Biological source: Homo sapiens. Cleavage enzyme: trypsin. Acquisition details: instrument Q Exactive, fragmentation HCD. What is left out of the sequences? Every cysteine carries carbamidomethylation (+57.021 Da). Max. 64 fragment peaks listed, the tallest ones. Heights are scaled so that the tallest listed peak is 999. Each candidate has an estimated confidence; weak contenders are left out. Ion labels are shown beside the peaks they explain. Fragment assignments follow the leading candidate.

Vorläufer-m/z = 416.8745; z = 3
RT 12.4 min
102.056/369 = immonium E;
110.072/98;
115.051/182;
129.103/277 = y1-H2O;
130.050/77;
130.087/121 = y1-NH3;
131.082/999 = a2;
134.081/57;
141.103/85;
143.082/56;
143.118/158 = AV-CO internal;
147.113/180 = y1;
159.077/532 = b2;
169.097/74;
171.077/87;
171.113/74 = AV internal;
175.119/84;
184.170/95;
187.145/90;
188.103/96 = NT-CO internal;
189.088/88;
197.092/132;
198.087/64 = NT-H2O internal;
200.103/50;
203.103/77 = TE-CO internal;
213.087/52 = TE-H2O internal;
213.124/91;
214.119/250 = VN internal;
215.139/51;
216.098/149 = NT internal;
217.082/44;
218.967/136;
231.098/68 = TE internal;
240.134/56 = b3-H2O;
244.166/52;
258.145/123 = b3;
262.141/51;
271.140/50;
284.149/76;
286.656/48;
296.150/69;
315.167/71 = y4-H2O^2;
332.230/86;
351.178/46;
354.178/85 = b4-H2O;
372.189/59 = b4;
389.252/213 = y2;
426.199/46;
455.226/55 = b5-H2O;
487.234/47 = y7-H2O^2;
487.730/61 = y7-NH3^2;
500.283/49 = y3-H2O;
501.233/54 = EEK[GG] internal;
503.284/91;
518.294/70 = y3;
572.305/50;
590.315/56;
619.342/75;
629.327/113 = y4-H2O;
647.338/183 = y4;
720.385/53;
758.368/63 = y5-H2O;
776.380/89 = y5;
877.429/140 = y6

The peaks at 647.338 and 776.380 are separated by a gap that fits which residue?
The two peaks differ by 129.042; this matches glutamate (E), residue mass 129.043.

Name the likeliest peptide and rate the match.
- SAVNTEEEK[GG]K	0.99